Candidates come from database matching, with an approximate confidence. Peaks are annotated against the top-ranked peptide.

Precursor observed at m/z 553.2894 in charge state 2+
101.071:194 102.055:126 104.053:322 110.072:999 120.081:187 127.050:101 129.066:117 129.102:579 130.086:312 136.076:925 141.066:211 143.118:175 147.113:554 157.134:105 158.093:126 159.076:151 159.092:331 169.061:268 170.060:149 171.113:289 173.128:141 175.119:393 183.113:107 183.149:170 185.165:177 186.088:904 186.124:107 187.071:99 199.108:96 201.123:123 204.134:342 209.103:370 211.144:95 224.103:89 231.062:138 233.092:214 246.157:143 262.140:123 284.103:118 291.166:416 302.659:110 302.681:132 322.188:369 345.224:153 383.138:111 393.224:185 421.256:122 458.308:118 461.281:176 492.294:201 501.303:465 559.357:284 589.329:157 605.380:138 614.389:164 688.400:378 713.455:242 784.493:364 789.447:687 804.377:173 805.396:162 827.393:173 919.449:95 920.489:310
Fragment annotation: y1 +R at 175.119 | y2 +A at 246.157 | y3 +V at 345.224 | y4 +L at 458.308 | y5 +T at 559.357 | y6 +E at 688.400 | y7 +T at 789.447 | y8 +M at 920.489 | b2 +AN at 186.088 | b2-NH3 at 169.061 | a2 at 158.093 | imm E at 102.055 | imm M at 104.053
Peptide: ANMTETLVAR, probability 0.99
Modified residues: none | Neutral mass: 1104.564 Da | Stretches of unproven order: A1-N2

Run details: Experimental condition: organism: mouse gut metagenome; material: faeces. Protease: trypsin. The mass spectrometer used was Q Exactive HF, with HCD as the fragmentation method.